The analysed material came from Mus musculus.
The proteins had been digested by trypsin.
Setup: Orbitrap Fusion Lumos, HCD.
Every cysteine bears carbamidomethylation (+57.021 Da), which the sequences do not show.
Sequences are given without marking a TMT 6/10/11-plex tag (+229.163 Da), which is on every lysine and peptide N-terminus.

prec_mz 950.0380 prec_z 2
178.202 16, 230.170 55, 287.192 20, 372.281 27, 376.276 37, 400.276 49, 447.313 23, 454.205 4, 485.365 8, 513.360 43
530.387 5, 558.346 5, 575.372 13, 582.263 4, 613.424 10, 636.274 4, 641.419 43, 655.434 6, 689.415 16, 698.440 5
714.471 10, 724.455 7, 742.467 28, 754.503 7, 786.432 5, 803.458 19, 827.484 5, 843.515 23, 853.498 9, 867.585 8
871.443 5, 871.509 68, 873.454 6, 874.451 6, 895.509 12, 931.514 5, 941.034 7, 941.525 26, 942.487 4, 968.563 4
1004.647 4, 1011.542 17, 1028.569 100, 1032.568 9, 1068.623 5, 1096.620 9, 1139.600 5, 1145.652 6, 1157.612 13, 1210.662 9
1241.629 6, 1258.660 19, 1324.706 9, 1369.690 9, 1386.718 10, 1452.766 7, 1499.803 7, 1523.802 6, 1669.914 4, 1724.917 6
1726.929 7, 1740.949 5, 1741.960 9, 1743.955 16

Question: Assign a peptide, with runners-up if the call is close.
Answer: GLLQTEPQNNQAK
Est. probability: 0.99
Other candidates: none in contention

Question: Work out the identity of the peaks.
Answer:
230.17: whole tag
287.19: b1
372.28: a2
376.28: y1
400.28: b2
447.31: y2
454.21: internal PQNN
485.37: a3
513.36: b3
558.35: y3-NH3
575.37: y3
582.26: internal PQNNQ
613.42: a4
641.42: b4
689.42: y4
714.47: a5
724.46: b5-H2O
742.47: b5
786.43: y5-NH3
803.46: y5
843.52: a6
853.50: b6-H2O
871.51: b6
931.51: y6
941.03: precursor-H2O^2
941.53: precursor-NH3^2
968.56: b7
1011.54: y7-NH3
1028.57: y7
1068.62: a8
1096.62: b8
1139.60: y8-H2O
1157.61: y8
1210.66: b9
1241.63: y9-NH3
1258.66: y9
1324.71: b10
1369.69: y10-NH3
1386.72: y10
1452.77: b11
1499.80: y11
1523.80: b12

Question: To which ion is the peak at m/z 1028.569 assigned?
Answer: What appears at m/z 1028.569 is y7, namely the last 7 residues (PQNNQAK), charge 1+.

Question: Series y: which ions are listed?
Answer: y1, y2, y3, y4, y5, y6, y7, y8, y9, y10 and y11.

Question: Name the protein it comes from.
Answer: Mitochondrial fission 1 protein (Fis1, Q9CQ92), residues 96 to 108.

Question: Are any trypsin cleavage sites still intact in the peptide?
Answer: Missed sites: 0.